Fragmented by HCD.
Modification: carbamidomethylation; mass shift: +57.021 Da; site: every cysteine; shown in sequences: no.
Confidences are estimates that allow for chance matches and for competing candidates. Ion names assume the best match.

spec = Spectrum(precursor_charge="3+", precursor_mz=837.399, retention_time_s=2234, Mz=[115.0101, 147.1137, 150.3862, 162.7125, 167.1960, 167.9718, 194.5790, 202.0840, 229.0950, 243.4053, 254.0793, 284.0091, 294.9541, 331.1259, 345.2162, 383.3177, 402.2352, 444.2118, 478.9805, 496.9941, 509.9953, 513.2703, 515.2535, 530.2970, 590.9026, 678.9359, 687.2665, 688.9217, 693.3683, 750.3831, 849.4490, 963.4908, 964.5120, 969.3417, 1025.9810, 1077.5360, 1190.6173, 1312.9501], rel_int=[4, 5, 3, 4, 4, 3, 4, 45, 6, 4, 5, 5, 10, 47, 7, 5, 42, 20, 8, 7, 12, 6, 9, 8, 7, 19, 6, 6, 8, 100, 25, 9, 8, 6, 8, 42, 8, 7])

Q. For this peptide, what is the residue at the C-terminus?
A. K, that is, lysine.

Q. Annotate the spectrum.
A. 147.1137: y1 +K; 345.2162: y3 +PT; 402.2352: y4 +G; 530.2970: y5 +Q; 693.3683: y6 +Y; 750.3831: y7 +G; 849.4490: y8 +V; 963.4908: y9 +N; 1077.5360: y10 +N; 1190.6173: y11 +L; 202.0840: b2 +NS; 331.1259: b3 +E; 444.2118: b4 +I; 515.2535: b5 +A; 513.2703: y5-NH3; 229.0950: int(NN)

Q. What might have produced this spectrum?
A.
- NSEIATNGETSDTLNNVGYQGPTK: secure